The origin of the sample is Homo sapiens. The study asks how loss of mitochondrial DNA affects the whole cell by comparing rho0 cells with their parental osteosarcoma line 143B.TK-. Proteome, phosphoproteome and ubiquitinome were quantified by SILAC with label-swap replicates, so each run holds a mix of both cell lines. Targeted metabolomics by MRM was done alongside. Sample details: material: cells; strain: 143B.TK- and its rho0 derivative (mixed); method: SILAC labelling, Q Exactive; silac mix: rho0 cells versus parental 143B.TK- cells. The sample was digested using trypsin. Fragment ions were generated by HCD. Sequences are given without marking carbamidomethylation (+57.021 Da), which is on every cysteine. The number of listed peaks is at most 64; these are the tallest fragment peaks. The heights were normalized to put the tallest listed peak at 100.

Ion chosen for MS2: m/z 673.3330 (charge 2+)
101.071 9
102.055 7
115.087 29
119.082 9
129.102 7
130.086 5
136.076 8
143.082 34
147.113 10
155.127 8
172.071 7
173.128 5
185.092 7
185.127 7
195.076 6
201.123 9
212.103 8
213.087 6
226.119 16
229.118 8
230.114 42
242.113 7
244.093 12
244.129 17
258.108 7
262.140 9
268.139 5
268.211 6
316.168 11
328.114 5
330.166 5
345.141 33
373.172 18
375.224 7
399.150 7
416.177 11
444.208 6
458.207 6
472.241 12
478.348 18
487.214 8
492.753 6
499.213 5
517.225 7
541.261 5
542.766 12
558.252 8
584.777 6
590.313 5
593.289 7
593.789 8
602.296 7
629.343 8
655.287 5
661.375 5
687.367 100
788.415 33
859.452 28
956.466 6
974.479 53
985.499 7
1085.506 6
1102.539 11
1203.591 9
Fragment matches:
y1+ +K 147.11
y2+ +D 262.14
y3+ +L 375.22
y6+ +GSA 590.31
y7+ +P 687.37
y8+ +T 788.42
y9+ +A 859.45
y10+ +D 974.48
y11+ +Q 1102.54
y12+ +T 1203.59
y12++ 602.30
b1+ +[Carbamyl]-V 143.08
b2+ +T 244.13
b4+ +QD 487.21
b5+ +A 558.25
y1-H2O+ 129.10
y1-NH3+ 130.09
y10-H2O+ 956.47
y11-NH3+ 1085.51
y11-H2O++ 542.77
y12-H2O++ 593.29
y12-NH3++ 593.79
b2-H2O+ 226.12
a1+ 115.09
internal AL 185.13
internal LD-CO 201.12
internal TQ-H2O 212.10
internal LD 229.12
internal TQ 230.11
internal PGS 242.11
internal QD 244.09
internal TQD 345.14
internal TQDA 416.18
internal PGSALD 541.26
imm. Q 101.07
Peptide candidates:
- [Carbamyl]-VTQDATPGSALDK (0.99)
Monoisotopic mass: 1344.6521 Da
Explained intensity: 73%
Backbone bonds with an ion: 10 of 12
Protein's organism: Homo sapiens
Precursor neutral mass: 1344.651 Da